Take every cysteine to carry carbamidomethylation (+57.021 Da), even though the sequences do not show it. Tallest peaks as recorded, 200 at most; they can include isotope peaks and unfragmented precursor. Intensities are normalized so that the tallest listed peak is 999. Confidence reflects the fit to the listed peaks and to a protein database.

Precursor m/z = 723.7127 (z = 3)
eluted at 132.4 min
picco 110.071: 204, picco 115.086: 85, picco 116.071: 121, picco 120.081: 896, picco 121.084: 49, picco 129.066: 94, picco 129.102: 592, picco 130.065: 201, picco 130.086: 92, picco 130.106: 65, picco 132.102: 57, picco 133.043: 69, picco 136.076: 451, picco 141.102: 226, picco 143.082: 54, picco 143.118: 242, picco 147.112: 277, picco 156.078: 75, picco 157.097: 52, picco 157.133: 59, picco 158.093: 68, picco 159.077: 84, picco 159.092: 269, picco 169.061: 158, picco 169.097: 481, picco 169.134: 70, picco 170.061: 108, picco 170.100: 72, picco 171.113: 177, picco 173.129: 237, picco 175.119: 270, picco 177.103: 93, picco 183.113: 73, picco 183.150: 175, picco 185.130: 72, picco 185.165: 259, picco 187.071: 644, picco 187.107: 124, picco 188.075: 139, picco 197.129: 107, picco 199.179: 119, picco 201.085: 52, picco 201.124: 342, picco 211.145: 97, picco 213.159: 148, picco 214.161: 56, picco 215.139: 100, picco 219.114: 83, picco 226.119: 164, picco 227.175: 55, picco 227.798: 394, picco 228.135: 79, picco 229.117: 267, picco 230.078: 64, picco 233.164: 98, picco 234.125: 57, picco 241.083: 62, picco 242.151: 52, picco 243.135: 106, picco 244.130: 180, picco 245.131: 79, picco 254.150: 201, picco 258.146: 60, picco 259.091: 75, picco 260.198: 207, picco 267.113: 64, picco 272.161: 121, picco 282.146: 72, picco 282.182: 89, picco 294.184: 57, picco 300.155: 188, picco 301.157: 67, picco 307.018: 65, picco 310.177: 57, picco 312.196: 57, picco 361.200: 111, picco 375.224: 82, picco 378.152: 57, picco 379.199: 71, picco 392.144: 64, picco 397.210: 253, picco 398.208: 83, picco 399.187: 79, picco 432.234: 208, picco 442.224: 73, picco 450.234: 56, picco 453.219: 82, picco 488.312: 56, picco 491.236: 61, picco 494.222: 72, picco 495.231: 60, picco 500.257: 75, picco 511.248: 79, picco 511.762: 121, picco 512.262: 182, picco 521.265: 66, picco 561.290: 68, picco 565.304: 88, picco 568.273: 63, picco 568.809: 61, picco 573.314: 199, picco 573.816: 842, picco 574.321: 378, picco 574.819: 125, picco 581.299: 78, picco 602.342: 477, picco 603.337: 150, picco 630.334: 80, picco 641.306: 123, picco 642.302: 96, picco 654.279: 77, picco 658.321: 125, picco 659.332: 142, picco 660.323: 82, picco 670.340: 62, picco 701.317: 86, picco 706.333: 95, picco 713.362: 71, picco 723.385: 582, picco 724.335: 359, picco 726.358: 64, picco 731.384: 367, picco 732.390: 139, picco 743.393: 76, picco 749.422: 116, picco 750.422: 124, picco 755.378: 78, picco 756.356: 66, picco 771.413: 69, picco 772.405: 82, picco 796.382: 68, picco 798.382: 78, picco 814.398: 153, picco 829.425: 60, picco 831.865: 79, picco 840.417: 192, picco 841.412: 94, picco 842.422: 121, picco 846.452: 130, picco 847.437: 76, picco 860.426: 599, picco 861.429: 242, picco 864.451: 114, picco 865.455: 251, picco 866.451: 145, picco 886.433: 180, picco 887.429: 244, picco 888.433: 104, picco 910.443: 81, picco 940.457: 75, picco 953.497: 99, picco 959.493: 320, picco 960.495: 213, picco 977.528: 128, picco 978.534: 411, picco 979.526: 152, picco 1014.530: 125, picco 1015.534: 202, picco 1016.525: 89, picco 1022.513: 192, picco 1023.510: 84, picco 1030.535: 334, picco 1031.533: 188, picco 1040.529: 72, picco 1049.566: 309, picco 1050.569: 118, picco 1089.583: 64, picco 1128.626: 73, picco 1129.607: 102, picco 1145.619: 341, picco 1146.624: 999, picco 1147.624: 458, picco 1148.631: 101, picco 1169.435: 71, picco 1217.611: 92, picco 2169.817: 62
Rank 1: VIDNPTEALSVAVEEGLAWR
Certainty: 0.99
Mods: none | Monoisotopic mass: 2168.1113 Da | Share of listed intensity explained: 23% | Bond coverage: 13 of 19 | Protein's organism: Mus musculus | Residues whose order the peaks leave open: V1-I2, D3-N4, P5-A8, G16-L17
Fragment assignments: 158.093 (y1-NH3), 159.092 (immonium W), 175.119 (y1), 185.165 (a2), 213.159 (b2), 214.161 (b2 M+1), 242.151 (internal GLA), 254.150 (internal ALS-H2O), 258.146 (internal SVA), 272.161 (internal ALS), 282.146 (internal AVE-H2O), 300.155 (internal AVE), 301.157 (internal AVE M+1), 310.177 (b3-H2O), 361.200 (y2), 399.187 (internal PTEA), 432.234 (y3), 442.224 (b4), 521.265 (b5-H2O), 565.304 (y10(2+)), 602.342 (y5), 713.362 (y6-H2O), 731.384 (y6), 732.390 (y6 M+1), 840.417 (b8), 842.422 (y7-H2O), 860.426 (y7), 861.429 (y7 M+1), 864.451 (y16(2+)), 953.497 (b9), 959.493 (y8), 960.495 (y8 M+1), 1022.513 (b10-H2O), 1023.510 (b10-H2O M+1), 1030.535 (y9), 1031.533 (y9 M+1), 1040.529 (b10), 1129.607 (y10)

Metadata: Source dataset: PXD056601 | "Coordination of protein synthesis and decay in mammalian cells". Taxonomy: Mus musculus. Protease: trypsin. Which instrument and fragmentation? Orbitrap Exploris 480 and HCD.